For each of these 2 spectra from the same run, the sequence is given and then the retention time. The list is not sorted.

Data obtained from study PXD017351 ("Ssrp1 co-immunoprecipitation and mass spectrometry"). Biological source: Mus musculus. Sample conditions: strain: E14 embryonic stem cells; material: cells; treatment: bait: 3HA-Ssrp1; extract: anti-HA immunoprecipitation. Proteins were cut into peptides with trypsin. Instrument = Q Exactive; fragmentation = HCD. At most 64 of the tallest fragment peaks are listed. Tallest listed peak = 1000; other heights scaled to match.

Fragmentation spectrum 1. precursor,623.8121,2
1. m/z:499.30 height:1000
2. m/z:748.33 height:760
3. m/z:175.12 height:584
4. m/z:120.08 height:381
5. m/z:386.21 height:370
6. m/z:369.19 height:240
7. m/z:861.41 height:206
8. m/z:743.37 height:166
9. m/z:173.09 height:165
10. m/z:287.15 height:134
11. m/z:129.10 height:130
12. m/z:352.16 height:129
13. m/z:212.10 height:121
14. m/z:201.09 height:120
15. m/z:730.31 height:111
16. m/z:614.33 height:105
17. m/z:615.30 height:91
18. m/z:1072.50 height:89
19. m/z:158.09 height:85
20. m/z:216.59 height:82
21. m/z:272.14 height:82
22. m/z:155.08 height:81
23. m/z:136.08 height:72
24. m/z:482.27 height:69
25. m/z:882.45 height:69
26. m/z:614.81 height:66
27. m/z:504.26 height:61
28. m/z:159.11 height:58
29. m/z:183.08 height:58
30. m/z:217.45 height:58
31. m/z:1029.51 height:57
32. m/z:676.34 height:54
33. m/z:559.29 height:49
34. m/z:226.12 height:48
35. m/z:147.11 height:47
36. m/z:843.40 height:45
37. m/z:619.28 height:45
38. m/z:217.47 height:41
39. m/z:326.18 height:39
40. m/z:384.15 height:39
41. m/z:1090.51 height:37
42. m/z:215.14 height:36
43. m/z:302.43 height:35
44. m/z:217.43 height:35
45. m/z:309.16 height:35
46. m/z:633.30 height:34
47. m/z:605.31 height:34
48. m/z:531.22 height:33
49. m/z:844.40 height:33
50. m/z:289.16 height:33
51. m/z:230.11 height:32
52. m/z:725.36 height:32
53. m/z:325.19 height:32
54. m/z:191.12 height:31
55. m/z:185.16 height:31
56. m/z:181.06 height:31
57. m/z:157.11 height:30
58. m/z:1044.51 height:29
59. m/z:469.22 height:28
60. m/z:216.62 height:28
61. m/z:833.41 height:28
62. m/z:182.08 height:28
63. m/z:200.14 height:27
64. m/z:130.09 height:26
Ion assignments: y4+ at 499.30 | b6+ at 748.33 | y1+ at 175.12 | F immonium at 120.08 | y3+ at 386.21 | y3-NH3+ at 369.19 | b7+ at 861.41 | y6+ at 743.37 | a2+ at 173.09 | internal PN at 212.10 | b2+ at 201.09 | b6-H2O+ at 730.31 | y5+ at 614.33 | parent-NH3++ at 615.30 | b9+ at 1072.50 | y1-NH3+ at 158.09 | y2-NH3+ at 272.14 | y4-NH3+ at 482.27 | y7-NH3+ at 882.45 | parent-H2O++ at 614.81 | b4+ at 504.26 | b2-H2O+ at 183.08 | y8-NH3+ at 1029.51 | y9++ at 559.29 | b7-H2O+ at 843.40 | b5+ at 633.30 | a5+ at 605.31 | y2+ at 289.16 | y6-H2O+ at 725.36 | internal LPN at 325.19 | y1-H2O+ at 157.11 | a9+ at 1044.51 | a7+ at 833.41
Candidates, best first:
* EAFREDLPNR (very strong, 99%)
tR = 15.8 min

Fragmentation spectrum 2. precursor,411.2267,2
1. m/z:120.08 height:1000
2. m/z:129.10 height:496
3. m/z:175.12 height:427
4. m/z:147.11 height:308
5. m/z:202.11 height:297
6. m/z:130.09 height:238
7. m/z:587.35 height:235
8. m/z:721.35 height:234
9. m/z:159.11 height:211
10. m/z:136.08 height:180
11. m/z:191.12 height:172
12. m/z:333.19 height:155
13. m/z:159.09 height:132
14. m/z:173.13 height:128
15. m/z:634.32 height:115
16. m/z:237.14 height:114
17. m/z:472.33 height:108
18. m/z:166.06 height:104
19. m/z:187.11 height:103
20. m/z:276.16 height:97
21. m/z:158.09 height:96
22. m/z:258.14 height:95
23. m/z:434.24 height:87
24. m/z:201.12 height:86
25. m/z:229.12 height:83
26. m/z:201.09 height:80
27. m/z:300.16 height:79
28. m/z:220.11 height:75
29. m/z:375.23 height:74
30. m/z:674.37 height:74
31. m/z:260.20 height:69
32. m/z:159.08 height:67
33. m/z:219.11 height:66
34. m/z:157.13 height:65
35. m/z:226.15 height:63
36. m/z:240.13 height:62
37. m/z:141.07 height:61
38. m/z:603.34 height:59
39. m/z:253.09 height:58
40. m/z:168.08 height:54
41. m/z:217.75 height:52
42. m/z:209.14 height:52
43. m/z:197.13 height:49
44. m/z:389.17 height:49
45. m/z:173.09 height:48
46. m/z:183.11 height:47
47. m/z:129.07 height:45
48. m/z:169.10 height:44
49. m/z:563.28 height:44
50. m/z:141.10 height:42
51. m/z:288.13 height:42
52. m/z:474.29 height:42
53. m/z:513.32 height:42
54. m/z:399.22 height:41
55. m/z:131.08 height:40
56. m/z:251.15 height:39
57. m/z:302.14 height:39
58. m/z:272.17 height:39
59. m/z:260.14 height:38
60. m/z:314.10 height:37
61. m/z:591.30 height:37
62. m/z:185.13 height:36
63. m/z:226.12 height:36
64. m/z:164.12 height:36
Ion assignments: F immonium at 120.08 | y1-H2O+ at 129.10 | y1+ at 147.11 | y1-NH3+ at 130.09 | a2+ at 191.12 | y2+ at 276.16 | y2-H2O+ at 258.14 | internal AEV at 300.16 | y3+ at 375.23 | y6+ at 674.37 | b2+ at 219.11 | y5+ at 603.34 | y4+ at 474.29
Candidates, best first:
* FAEVVEK (strong, 90%)
tR = 14.9 min